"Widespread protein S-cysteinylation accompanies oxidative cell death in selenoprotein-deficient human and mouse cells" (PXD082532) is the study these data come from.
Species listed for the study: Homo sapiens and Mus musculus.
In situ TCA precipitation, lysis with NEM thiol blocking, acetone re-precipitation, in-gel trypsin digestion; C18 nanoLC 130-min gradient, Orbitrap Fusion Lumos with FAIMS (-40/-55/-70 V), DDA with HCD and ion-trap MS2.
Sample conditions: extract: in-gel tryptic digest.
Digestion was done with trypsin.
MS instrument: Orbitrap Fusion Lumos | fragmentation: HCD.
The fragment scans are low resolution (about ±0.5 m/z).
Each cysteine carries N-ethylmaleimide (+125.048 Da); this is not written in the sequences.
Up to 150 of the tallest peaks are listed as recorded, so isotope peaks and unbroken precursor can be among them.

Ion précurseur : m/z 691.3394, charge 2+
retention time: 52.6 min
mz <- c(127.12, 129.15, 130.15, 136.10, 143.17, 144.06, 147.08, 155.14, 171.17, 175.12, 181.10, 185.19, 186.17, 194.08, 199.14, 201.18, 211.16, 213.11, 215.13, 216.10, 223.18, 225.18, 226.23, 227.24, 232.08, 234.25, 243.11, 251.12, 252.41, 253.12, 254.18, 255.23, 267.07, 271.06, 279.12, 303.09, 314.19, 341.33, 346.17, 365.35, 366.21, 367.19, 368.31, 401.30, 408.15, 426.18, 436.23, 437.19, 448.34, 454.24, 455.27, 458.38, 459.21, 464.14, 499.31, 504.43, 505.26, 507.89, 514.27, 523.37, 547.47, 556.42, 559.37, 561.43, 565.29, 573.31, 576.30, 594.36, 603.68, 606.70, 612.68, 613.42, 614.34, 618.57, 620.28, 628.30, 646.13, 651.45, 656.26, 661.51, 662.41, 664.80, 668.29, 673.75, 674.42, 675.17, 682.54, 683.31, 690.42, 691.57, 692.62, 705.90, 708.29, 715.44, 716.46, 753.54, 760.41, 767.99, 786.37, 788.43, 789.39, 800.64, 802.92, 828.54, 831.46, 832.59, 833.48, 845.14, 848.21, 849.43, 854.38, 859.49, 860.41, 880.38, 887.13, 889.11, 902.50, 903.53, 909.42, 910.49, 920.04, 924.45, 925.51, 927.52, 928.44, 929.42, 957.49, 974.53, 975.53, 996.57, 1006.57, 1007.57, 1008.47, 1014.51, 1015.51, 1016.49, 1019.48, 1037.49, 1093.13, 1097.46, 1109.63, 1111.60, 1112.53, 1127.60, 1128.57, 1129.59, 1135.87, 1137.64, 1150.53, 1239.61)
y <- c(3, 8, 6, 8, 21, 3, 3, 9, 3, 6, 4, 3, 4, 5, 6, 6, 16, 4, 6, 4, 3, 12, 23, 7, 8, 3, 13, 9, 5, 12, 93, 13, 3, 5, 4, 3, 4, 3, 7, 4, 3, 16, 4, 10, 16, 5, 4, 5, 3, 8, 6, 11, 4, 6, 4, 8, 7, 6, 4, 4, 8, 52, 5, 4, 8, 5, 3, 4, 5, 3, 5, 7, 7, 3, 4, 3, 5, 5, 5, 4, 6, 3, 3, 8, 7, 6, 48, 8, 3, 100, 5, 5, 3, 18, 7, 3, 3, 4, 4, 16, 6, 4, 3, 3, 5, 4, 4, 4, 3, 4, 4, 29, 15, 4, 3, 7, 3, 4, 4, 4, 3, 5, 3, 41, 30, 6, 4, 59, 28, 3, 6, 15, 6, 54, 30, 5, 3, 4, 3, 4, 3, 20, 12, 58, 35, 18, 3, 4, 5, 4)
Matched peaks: y1 at 175.12, y2-NH3 at 215.13, y2 at 232.08, a2 at 243.11, b2-H2O at 253.12, b2 at 271.06, b3 at 408.15, y4 at 458.38, y4 M+1 at 459.21, y10-H2O++ at 547.47, y10++ at 556.42, y5 at 573.31, b5-H2O at 576.30, b5 at 594.36, y6 at 674.42, precursor-H2O++ at 682.54, b6 at 708.29, y7 at 788.43, y7 M+1 at 789.39, y8 at 859.49, y8 M+1 at 860.41, b8 at 924.45, b8 M+1 at 925.51, y9-NH3 at 957.49, y9 at 974.53, y9 M+1 at 975.53, b9-H2O at 1019.48, b9 at 1037.49, y10 at 1111.60, y10 M+1 at 1112.53, b10 at 1150.53
Putative peptide: (ac)-DLHDANTDLIGR 0.65 or another sequence or form 0.35